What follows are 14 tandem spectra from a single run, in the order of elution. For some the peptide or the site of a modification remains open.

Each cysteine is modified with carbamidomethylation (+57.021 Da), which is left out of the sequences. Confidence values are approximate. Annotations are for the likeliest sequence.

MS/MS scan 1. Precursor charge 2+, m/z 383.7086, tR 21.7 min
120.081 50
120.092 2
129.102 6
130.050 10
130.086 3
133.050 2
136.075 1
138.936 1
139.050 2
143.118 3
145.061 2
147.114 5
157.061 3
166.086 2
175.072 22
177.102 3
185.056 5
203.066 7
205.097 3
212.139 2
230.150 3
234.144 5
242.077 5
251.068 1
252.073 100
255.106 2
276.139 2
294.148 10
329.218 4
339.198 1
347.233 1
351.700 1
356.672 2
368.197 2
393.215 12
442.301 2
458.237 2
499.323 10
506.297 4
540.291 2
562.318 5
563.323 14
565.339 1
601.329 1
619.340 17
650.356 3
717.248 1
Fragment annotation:
mz,ion
147.114,y1 +K
234.144,y2 +S
347.233,y3 +I
562.318,y6 +GGT
619.340,y7 +G
205.097,b2 +FG
129.102,y1-H2O
130.086,y1-NH3
329.218,y3-H2O
601.329,y7-H2O
177.102,a2
120.081,F immonium
Interpretation: FGGGTISK (strong, 85%)
PTMs: none
Molecular formula: C34H55N9O11
Explained intensity: 30%
Bonds covered: 5 of 7
Protein match: DNA, SC023 (AO090023000680, Q2UGW9)
Residues whose order the peaks leave open: G3-T5
Likely co-fragmented peptide: DSGLVM[+15.9949]K (2+), giving b2 203.066, y2 294.148, y3 393.215, y4 506.297, y5 563.323, y6 650.356

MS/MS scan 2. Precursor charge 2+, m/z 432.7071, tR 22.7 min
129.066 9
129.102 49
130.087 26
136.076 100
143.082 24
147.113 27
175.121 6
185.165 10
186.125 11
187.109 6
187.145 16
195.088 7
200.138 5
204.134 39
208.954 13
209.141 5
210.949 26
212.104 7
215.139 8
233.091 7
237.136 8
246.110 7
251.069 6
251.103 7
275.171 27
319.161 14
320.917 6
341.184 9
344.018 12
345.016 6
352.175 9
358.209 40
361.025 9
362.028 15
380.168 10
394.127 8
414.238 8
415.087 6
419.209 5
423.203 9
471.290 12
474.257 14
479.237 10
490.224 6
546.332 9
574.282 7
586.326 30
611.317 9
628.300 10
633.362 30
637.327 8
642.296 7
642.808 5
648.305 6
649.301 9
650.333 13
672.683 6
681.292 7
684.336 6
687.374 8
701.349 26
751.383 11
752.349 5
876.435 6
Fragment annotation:
mz,ion
147.113,y1 +K
358.209,y3 +PN
471.290,y4 +L
586.326,y5 +D
701.349,y6 +D
394.127,b3 +YDD
129.102,y1-H2O
130.087,y1-NH3
341.184,y3-NH3
251.103,a2
136.076,Y immonium
Interpretation: YDDLPNK (strong, 90%)
PTMs: none
Molecular formula: C38H57N9O14
Explained intensity: 38%
Bonds covered: 5 of 6
Protein match: DNA, SC001 (AO090001000325, Q2UNK7)
Residues whose order the peaks leave open: P5-N6

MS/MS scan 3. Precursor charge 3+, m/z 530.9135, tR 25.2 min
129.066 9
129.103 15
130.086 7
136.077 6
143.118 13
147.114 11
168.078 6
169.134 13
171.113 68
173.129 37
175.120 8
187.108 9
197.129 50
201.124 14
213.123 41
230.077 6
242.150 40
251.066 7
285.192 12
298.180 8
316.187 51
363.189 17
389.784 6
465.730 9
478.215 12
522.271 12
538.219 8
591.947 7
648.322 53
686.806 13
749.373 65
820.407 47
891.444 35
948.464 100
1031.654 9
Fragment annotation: none
Interpretation: no reliable match
Some peaks fit a peptide that may have been co-isolated: LGAATGIDSEK (2+), giving y1 147.114, b2 171.113, b3 242.150, y3 363.189, y4 478.215, y6 648.322, y8 820.407, y9 891.444, y10 948.464

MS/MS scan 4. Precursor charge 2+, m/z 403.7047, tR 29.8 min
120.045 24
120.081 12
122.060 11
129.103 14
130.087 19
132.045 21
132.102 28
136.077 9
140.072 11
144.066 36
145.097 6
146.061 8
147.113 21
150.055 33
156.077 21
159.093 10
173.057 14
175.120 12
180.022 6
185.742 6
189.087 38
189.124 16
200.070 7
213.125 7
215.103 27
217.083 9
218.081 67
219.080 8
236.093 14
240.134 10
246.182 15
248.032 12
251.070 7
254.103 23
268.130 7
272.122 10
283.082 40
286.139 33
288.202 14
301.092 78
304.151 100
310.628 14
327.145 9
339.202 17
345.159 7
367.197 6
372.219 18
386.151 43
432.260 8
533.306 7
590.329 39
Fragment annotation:
mz,ion
147.113,y1 +K
246.182,y2 +V
432.260,y3 +W
533.306,y4 +T
590.329,y5 +G
217.083,b2 +DT
129.103,y1-H2O
130.087,y1-NH3
189.087,a2
159.093,W immonium
Interpretation: DTGTWVK (strong, 85%)
PTMs: none
Molecular formula: C36H55N9O12
Explained intensity: 17%
Bonds covered: 5 of 6
Protein match: DNA, SC103 (AO090103000376, Q2TY64)
Residues whose order the peaks leave open: D1-T2

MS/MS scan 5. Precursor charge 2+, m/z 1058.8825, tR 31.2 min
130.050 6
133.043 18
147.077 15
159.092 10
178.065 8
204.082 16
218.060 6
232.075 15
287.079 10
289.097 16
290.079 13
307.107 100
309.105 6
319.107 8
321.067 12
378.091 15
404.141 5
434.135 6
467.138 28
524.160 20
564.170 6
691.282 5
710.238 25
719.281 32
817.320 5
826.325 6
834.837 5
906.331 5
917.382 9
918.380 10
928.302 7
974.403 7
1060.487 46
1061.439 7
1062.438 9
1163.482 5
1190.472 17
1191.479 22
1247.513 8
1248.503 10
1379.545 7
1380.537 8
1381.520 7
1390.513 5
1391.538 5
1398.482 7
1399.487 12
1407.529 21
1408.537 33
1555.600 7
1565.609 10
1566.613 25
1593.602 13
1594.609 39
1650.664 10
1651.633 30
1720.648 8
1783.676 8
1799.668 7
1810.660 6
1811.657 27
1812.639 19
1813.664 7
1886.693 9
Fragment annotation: none
Interpretation: no confident match

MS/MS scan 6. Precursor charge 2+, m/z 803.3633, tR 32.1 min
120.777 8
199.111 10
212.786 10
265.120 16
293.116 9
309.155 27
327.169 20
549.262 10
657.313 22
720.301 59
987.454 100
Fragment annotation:
mz,ion
720.301,y6
987.454,y9 +PGI
657.313,y12++ +PTQ
293.116,b2 +YE
549.262,y10-H2O++
265.120,a2
Interpretation: YEPTQPGIPSNCDK (weak, 60%)

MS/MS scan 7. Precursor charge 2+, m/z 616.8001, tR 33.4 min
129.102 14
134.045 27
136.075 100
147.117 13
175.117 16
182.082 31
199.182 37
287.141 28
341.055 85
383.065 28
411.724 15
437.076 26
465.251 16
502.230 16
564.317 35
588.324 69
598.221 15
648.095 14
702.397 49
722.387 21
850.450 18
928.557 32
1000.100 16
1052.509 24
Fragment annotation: none
Interpretation: not identified

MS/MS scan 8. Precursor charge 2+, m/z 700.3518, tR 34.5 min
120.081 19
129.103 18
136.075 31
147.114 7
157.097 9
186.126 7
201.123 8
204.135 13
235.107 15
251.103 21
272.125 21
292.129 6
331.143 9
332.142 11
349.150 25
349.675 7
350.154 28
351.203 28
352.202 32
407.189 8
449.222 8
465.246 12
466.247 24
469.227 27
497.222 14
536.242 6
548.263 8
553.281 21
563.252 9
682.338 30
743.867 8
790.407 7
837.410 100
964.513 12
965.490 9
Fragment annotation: none
Interpretation: unassigned

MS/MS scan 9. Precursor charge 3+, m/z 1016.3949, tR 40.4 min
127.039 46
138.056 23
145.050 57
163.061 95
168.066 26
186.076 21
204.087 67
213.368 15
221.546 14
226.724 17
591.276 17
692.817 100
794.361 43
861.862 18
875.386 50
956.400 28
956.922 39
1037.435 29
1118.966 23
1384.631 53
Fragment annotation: none
Interpretation: no reliable match

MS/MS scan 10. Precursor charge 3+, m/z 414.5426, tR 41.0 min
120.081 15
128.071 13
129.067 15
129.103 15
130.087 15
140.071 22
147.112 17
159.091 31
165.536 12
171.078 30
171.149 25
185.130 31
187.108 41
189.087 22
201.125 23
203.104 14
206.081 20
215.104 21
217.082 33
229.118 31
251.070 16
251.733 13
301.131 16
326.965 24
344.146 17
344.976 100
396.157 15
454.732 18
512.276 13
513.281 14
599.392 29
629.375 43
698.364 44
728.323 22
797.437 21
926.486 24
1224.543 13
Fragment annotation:
mz,ion
147.112,y1 +K
512.276,y4 +VHE
698.364,y5 +W
797.437,y6 +V
926.486,y7 +E
513.281,y8++ +V
217.082,b2 +TD
129.103,y1-H2O
130.087,y1-NH3
454.732,y7-H2O++
189.087,a2
344.146,DVE internal
159.091,W immonium
Interpretation: TDVEVWVHEK (strong, 95%)
PTMs: none
Molecular formula: C56H84N14O18
Explained intensity: 32%
Bonds covered: 6 of 9
Protein match: DNA, SC103 (AO090103000287, Q2TYD9)
Residues whose order the peaks leave open: T1-D2, V7-E9

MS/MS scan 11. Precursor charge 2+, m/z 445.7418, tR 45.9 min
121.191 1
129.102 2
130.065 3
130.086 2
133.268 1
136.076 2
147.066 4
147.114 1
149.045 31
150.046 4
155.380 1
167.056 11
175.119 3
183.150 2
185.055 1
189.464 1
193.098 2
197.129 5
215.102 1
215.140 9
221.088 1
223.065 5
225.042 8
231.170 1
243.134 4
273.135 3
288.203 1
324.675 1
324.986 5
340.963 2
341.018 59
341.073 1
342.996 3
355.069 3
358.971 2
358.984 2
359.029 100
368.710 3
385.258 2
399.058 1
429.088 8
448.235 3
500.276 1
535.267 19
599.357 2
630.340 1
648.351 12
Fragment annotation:
mz,ion
175.119,y1 +R
288.203,y2 +L
448.235,y3 +C
535.267,y4 +S
648.351,y5 +L
243.134,b2 +EL
630.340,y5-H2O
215.140,a2
Interpretation: ELLSCLR (strong, 85%)
PTMs: only the fixed ones
Molecular formula: C37H67N11O12S
Explained intensity: 16%
Bonds covered: 5 of 6
Residues whose order the peaks leave open: E1-L2

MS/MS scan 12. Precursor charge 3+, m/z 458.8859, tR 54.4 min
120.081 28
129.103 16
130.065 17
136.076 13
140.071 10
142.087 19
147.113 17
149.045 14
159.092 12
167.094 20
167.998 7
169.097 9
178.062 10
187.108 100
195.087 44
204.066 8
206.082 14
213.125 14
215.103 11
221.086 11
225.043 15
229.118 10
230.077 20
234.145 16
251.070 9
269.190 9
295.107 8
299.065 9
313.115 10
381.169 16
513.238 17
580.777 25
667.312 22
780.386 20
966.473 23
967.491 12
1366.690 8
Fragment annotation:
mz,ion
147.113,y1 +K
234.145,y2 +S
667.312,y6
780.386,y7 +L
966.473,y8 +W
580.777,y10++ +GH
215.103,b2 +DV
129.103,y1-H2O
187.108,a2
167.094,GH-CO internal
195.087,GH internal
230.077,DN internal
381.169,GHW internal
120.081,F immonium
159.092,W immonium
Interpretation: DVGHWLGDNFSK (strong, 95%)
PTMs: none
Molecular formula: C62H87N17O19
Explained intensity: 61%
Bonds covered: 6 of 11
Protein match: Probable alpha/beta-glucosidase agdC (agdC, Q2UQV7)
Residues whose order the peaks leave open: D1-V2, G3-H4, G7-F10

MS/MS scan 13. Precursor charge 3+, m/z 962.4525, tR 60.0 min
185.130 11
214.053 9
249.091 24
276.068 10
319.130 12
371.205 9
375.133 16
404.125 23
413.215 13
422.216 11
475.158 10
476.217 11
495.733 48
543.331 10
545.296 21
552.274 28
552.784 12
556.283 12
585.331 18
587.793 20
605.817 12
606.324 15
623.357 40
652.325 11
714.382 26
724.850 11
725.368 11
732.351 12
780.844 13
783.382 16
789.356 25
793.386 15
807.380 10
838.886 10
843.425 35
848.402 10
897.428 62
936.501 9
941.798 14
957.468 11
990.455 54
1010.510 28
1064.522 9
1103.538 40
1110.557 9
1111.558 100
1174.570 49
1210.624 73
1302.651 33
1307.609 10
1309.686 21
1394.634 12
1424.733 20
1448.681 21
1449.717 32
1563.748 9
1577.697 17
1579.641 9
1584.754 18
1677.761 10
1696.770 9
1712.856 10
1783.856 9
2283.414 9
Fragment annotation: none
Interpretation: no confident match

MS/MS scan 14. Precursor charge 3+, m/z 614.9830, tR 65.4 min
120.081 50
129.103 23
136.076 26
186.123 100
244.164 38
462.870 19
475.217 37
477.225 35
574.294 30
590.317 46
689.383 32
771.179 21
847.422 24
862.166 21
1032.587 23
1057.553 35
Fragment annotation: none
Interpretation: unknown

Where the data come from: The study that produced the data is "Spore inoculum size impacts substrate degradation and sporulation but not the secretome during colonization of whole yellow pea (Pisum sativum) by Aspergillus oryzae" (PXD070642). The study's record names Lathyrus oleraceus and Aspergillus oryzae RIB40. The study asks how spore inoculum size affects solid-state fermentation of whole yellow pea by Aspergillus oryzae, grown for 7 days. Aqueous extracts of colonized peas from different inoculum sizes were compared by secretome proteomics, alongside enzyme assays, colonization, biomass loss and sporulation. Conditions of this sample: material: aqueous extract of colonized pea; time: 7 days; medium: whole yellow pea (solid-state fermentation). Proteins were subjected to digestion with trypsin. Instrument = Orbitrap Exploris 480.